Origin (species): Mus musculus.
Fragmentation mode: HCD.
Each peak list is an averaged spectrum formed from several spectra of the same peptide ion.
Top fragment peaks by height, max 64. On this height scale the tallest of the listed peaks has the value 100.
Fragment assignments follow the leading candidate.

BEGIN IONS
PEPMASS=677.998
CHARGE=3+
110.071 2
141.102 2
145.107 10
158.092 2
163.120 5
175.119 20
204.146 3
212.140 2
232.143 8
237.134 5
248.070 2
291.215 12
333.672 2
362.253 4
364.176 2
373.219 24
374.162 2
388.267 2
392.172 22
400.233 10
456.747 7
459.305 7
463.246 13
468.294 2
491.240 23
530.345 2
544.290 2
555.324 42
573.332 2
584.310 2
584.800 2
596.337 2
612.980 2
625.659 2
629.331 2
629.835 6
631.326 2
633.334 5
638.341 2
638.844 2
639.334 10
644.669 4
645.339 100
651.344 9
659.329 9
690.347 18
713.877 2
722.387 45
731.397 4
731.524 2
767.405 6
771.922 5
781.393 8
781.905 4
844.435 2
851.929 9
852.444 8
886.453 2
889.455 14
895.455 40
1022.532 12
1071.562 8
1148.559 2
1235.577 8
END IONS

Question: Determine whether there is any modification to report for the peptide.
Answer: Yes. What should be reported: an iTRAQ 4-plex tag on the N-terminus, carbamidomethylation on C2 and phosphorylation on S14.

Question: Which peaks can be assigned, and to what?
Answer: 645.339 is p-H3PO4^3+; 722.387 is y14-H3PO4^2+; 555.324 is y5-H3PO4; 895.455 is b7-NH3; 373.219 is y3; 491.240 is b3; 392.172 is b2; 175.119 is y1; 690.347 is b12^2+; 463.246 is a3; 1022.532 is y10-H3PO4; 145.107 is cleaved tag; 659.329 is b5; 851.929 is y16-H3PO4^2+; 781.393 is b14-H3PO4^2+; 232.143 is b1; 852.444 is y16-H3PO4^2+ isotope; 456.747 is b7^2+; 767.405 is y7-H3PO4; 771.922 is y15-H3PO4^2+; 781.905 is b14-H3PO4^2+ isotope; 204.146 is a1; 158.092 is y1-NH3; 638.844 is y12-H3PO4^2+ isotope; 584.310 is b10^2+; 374.162 is b2-H2O; 364.176 is a2; 638.341 is y12-H3PO4^2+

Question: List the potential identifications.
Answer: (itraq4)-SC(cam)VPAPRPSAPDLS(ph)PTR
How sure: 99%

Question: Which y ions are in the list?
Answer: y1 and y3.

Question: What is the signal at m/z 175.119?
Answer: It is y1 at m/z 175.119: the last residue (R), charge 1+.